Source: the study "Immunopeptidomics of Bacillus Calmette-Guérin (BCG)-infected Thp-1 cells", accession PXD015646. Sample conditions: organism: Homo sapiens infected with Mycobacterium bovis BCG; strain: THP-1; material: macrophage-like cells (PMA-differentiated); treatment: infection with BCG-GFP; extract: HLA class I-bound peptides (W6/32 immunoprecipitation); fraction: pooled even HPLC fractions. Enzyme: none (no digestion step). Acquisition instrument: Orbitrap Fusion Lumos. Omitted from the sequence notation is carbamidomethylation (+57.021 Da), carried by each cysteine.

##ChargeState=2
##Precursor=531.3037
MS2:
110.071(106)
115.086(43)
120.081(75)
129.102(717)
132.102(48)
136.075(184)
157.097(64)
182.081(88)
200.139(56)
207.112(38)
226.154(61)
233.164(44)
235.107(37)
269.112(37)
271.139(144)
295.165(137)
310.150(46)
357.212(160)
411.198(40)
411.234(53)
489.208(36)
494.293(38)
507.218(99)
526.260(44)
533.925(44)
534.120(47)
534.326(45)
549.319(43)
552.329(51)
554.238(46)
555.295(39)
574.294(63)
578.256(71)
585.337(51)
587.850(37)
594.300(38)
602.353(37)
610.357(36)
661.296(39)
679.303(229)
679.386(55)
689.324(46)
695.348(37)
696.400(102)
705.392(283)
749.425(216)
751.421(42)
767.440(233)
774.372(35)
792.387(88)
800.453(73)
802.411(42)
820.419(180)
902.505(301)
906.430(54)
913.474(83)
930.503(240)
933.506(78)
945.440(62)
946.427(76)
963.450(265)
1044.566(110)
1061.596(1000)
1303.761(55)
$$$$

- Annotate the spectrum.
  [(1061.596, "precursor"), (902.505, "a8"), (705.392, "y6"), (930.503, "b8"), (767.440, "b7"), (749.425, "b7-H2O"), (136.075, "imm Y"), (820.419, "y7"), (357.212, "b3"), (295.165, "y2"), (696.400, "b6"), (913.474, "b8-NH3"), (933.506, "y8"), (574.294, "int. PNKAY"), (411.234, "int. PNKA"), (132.102, "y1"), (802.411, "y7-H2O"), (494.293, "y4")]

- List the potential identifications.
  KLDPNKAYI (firm, 99%)

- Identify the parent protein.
  Dedicator of cytokinesis protein 7 (DOCK7, Q96N67, Homo sapiens), residues 1903 to 1911; it is shared, with other genes numbering 1.

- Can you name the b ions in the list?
  b3, b6, b7 and b8.

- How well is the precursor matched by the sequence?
  Theory gives m/z 531.3031; the error is then +1.1 ppm.